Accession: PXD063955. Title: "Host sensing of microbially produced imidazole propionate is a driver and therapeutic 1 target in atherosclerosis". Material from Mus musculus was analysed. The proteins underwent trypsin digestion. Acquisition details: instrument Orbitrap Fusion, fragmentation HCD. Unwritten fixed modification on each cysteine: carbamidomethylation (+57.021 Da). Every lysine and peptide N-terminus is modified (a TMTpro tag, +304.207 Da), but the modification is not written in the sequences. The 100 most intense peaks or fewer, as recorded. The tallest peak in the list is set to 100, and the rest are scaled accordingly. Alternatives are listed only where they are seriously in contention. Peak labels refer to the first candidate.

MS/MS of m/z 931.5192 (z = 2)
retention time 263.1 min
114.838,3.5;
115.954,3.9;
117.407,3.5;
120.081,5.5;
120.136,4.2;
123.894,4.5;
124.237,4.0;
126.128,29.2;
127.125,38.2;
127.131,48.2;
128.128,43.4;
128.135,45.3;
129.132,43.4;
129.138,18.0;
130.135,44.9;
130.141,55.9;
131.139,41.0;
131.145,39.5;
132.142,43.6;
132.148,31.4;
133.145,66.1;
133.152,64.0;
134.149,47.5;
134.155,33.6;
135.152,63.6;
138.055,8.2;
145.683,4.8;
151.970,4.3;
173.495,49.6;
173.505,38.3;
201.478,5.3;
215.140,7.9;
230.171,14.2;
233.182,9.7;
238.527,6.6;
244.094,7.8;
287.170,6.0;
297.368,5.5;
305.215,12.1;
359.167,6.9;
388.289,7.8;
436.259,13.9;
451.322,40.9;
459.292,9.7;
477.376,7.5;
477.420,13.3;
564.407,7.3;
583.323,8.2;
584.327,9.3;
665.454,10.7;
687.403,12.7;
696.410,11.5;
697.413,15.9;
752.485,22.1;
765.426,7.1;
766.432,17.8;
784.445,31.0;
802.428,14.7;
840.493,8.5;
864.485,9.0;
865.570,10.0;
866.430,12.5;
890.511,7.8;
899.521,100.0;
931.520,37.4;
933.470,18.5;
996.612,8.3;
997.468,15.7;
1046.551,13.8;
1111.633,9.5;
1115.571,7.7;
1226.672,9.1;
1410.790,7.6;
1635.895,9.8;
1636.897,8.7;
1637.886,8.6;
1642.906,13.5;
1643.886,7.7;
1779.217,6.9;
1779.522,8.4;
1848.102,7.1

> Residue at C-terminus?
Lysine, symbol K.

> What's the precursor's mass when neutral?
1861.024 Da, from (m/z − 1.00728) × 2.

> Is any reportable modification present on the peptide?
Yes (oxidation on M1).

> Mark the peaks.
126.128 is reporter, 127.125 is reporter, 127.131 is reporter, 128.128 is reporter, 128.135 is reporter, 129.132 is reporter, 129.138 is reporter, 130.135 is reporter, 130.141 is reporter, 131.139 is reporter, 131.145 is reporter, 132.142 is reporter, 132.148 is reporter, 133.145 is reporter, 133.152 is reporter, 134.149 is reporter, 134.155 is reporter, 135.152 is reporter, 305.215 is intact tag, 451.322 is y1, 459.292 is b2-CH4SO, 564.407 is y2, 665.454 is y3, 687.403 is b4-CH4SO, 752.485 is y4, 802.428 is b5-CH4SO, 865.570 is y5, 866.430 is b5, 899.521 is precursor-CH4SO++, 931.520 is precursor++, 933.470 is b6-CH4SO, 996.612 is y6, 997.468 is b6, 1046.551 is b7-CH4SO, 1111.633 is y7, 1226.672 is y8, 1410.790 is y10

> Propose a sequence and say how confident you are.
{"M[+15.9949]ALDDMISTLK": "99%"}

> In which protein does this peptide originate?
T-complex protein 1 subunit gamma (Cct3, P80318), residues 128 to 138.

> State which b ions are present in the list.
b5 and b6.